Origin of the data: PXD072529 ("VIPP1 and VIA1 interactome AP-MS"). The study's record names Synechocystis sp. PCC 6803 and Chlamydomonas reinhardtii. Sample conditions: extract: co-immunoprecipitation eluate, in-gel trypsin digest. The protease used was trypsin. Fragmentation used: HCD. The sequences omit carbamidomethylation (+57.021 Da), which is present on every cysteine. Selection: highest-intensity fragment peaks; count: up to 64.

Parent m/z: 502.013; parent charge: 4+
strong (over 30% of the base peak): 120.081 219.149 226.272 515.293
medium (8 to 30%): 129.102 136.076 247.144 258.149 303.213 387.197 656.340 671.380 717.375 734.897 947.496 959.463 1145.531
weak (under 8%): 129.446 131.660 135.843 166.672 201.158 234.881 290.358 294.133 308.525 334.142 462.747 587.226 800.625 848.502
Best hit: FVYQGVHQVFEGVPDRK [good]
PTMs: none | Elemental formula: C93H137N25O25 | Calculated monoisotopic mass: 2004.0217 Da | Matched intensity: 54% | Cleavages seen: 7 of 16 | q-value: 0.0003 | Protein match: CobW C-terminal domain-containing protein (CHLRE_16g692901v5, A0A2K3CSE2) | Species: Chlamydomonas reinhardtii
Matched peaks: 120.081 = immonium F, 515.293 = y4, 219.149 = a2, 136.076 = immonium Y, 247.144 = b2, 129.102 = y1-H2O, 671.380 = y6, 258.149 = y4++, 947.496 = y8, 303.213 = y2, 656.340 = y11++, 959.463 = b8